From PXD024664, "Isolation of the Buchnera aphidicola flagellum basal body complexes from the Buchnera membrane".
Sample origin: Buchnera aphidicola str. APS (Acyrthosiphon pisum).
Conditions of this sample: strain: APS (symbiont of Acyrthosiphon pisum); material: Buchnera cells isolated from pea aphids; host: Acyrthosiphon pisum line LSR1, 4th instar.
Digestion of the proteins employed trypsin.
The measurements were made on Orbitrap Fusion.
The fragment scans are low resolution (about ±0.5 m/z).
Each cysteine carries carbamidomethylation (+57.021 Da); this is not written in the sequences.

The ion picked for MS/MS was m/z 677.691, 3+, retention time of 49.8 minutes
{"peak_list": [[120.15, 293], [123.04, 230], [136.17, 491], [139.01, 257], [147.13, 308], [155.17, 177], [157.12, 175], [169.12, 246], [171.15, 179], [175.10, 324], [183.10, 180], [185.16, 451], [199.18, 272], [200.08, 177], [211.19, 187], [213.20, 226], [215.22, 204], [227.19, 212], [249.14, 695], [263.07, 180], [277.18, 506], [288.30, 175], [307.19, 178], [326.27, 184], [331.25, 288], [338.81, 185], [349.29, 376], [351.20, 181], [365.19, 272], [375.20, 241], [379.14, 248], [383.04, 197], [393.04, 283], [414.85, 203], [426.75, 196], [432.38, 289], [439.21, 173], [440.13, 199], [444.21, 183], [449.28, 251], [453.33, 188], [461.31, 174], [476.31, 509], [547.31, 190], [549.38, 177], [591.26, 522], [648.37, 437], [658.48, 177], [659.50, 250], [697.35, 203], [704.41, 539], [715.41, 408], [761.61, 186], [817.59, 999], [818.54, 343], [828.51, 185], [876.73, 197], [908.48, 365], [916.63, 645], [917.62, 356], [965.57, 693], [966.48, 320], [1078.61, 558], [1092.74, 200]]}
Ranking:
  QADELTGLSSIVILDTAER, probability 0.99
Modified residues: none | Theoretical neutral mass: 2030.0532 Da | Matched intensity: 32% | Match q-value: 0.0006 | Protein match: DNA-directed RNA polymerase subunit beta' (rpoC, P57145) | Position in protein: 1049-1067
Annotated peaks: 817.59 (y7), 916.63 (y8 or y17²⁺), 704.41 (y6), 591.26 (y5), 476.31 (y4), 715.41 (b7), 818.54 (y7 isotope), 175.10 (y1), 449.28 (b9-H2O²⁺), 375.20 (y3), 697.35 (b7-H2O), 828.51 (b8), 444.21 (b4), 183.10 (b2-NH3), 549.38 (b11-H2O²⁺), 658.48 (b6), 157.12 (y1-H2O)